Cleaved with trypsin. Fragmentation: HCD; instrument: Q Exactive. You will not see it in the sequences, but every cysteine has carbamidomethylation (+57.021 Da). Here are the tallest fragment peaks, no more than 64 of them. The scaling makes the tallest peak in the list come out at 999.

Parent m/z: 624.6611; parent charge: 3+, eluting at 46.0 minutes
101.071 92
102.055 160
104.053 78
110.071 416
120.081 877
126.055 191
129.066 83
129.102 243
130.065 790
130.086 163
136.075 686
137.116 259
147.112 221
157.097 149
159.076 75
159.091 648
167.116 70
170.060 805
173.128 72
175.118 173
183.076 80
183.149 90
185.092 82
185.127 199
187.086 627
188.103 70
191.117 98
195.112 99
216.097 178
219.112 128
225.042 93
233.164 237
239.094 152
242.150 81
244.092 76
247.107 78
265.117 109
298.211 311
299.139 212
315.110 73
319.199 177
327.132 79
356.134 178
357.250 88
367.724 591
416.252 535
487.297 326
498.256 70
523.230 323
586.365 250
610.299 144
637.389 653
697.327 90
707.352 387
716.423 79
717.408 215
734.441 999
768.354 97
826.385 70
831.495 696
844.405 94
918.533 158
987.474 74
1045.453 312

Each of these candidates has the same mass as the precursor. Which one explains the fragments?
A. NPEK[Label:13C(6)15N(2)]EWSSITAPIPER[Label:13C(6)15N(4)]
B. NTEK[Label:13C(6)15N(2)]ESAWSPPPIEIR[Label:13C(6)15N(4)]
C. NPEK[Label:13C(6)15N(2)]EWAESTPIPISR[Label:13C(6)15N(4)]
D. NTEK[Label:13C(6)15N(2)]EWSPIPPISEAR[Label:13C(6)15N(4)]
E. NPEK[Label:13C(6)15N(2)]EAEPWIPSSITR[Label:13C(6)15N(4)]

B - NTEK[Label:13C(6)15N(2)]ESAWSPPPIEIR[Label:13C(6)15N(4)].

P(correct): 99%
Labelled peaks: 185.127 y1 | 298.211 y2 | 637.389 y5 | 319.199 y5²⁺ | 734.441 y6 | 367.724 y6²⁺ | 831.495 y7 | 416.252 y7²⁺ | 918.533 y8 | 216.097 b2 | 697.327 b6 | 768.354 b7 | 167.116 y1-H2O | 327.132 b3-H2O | 188.103 a2 | 102.055 imm(E) | 159.091 imm(W)